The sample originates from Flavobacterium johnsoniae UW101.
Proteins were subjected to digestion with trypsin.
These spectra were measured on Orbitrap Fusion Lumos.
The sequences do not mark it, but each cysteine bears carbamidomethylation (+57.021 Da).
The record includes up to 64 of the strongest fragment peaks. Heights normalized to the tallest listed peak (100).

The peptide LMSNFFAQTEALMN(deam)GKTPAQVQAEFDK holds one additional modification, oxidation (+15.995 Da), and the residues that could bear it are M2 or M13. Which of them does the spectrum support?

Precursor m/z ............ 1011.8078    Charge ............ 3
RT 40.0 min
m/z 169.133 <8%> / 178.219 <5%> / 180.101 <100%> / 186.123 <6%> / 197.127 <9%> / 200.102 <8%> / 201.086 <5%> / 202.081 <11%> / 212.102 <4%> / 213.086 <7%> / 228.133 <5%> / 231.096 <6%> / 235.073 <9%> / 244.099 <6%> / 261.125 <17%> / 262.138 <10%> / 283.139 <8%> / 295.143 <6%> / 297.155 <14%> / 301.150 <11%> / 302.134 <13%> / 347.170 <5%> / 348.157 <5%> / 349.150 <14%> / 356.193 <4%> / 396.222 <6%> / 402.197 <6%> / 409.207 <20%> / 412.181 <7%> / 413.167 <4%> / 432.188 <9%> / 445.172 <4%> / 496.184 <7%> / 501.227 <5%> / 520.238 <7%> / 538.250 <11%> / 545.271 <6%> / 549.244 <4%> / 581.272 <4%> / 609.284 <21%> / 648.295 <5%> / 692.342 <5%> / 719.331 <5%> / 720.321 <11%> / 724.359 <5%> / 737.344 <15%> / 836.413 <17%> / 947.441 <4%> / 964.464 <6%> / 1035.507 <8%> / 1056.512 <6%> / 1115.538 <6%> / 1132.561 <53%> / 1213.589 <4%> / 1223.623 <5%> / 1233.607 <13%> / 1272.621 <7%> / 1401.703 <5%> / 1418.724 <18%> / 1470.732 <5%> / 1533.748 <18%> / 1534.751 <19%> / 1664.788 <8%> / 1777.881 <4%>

The modification must be on M2, not on M13, to fit b2+ at 261.125, b3+ at 348.157 and y15+ at 1664.788. The modification lies on M2, hence LM(ox)SNFFAQTEALMN(deam)GKTPAQVQAEFDK.

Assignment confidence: almost certain
Peak labels: {"186.12": "int GK", "197.13": "b2-CH4SO+", "200.10": "int AQ", "201.09": "int EA", "202.08": "int SN", "213.09": "int TE-H2O", "228.13": "int QV", "231.10": "int TE", "235.07": "int M(ox)S", "261.13": "b2+", "262.14": "y2+", "283.14": "int AQT-H2O", "295.14": "int FF", "297.16": "int PAQ", "301.15": "int AQT", "302.13": "int TEA", "347.17": "int FAQ", "348.16": "b3+", "349.15": "int SNF", "356.19": "int QVQ", "396.22": "int PAQV", "402.20": "int N(deam)GKT", "409.21": "y3+", "432.19": "int MN(deam)GK", "445.17": "b4-NH3+", "496.18": "int M(ox)SNF", "520.24": "y4-H2O+", "538.25": "y4+", "545.27": "b5-CH4SO+", "609.28": "y5+", "692.34": "b6-CH4SO+", "719.33": "y6-H2O+", "720.32": "y6-NH3+", "737.34": "y6+", "836.41": "y7+", "947.44": "y8-NH3+", "964.46": "y8+", "1035.51": "y9+", "1115.54": "y10-NH3+", "1132.56": "y10+", "1233.61": "y11+", "1401.70": "y13-NH3+", "1418.72": "y13+", "1533.75": "y14+", "1534.75": "y14+ iso1", "1664.79": "y15+", "1777.88": "y16+"}